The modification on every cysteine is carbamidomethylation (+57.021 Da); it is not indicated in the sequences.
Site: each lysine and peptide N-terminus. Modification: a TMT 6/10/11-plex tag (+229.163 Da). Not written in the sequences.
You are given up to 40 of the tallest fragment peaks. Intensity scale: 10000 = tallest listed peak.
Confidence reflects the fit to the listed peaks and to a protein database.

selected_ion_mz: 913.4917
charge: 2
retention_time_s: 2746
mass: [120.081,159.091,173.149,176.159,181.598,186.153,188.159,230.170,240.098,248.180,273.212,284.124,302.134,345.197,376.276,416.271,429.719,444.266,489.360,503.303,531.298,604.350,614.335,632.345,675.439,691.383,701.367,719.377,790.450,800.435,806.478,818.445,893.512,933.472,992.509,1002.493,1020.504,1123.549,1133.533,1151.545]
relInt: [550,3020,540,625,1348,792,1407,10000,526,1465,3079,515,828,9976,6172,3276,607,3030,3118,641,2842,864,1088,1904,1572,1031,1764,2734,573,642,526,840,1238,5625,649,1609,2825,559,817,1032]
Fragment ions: 376.276 is y1 +K, 489.360 is y2 +I, 675.439 is y3 +W, 806.478 is y4 +M, 893.512 is y5 +S, 345.197 is b1 +D, 444.266 is b2 +V, 531.298 is b3 +S, 632.345 is b4 +T, 719.377 is b5 +S, 818.445 is b6 +V, 933.472 is b7 +D, 1020.504 is b8 +S, 1151.545 is b9 +M, 614.335 is b4-H2O, 701.367 is b5-H2O, 800.435 is b6-H2O, 1002.493 is b8-H2O, 1133.533 is b9-H2O, 416.271 is a2, 503.303 is a3, 604.350 is a4, 691.383 is a5, 790.450 is a6, 992.509 is a8, 1123.549 is a9, 284.124 is int(SVD-H2O), 302.134 is int(SVD), 159.091 is imm. W, 230.170 is intact tag
Likeliest peptide: DVSTSVDSMWIK, 0.99
Modifications: only the fixed ones | Formula: C75[13C]8H134N16[15N]2O25S | Matched intensity: 87% | Bonds covered: 11 of 11 | Taxon: Rattus norvegicus

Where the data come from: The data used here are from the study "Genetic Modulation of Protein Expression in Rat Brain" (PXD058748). The sample is from Rattus norvegicus. Conditions of this sample: material: whole brain. The proteins were cleaved with trypsin. Instrument: Orbitrap Fusion (fragmentation by HCD).